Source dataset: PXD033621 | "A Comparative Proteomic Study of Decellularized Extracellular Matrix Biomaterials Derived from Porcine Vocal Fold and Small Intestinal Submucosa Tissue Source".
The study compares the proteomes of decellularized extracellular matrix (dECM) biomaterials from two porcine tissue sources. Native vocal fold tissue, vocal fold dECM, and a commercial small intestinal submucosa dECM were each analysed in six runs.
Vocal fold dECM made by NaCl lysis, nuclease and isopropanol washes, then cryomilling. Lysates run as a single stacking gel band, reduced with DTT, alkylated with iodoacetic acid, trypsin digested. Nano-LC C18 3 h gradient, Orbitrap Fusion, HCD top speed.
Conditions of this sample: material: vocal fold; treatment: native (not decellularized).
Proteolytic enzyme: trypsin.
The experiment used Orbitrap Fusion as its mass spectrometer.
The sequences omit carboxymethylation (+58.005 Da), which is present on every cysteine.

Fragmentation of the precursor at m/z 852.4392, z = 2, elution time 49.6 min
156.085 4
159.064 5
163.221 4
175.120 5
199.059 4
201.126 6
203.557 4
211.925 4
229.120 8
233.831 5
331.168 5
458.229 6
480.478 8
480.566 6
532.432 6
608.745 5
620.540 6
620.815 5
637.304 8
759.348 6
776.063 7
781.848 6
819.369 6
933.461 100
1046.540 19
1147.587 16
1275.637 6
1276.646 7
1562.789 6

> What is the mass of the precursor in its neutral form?
In daltons, 1702.864, from (m/z − 1.00728) × 2.

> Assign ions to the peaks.
175.120: y1 +R | 637.304: y5 | 933.461: y8 +PQA | 1046.540: y9 +L | 1147.587: y10 +T | 1275.637: y11 +Q | 229.120: b2 +VE | 819.369: y7-NH3 | 201.126: a2 | 458.229: internal EVTQ | 1276.646: y11 13C

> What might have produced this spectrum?
VEVTQTLPQAAYNNR
ID confidence: 99%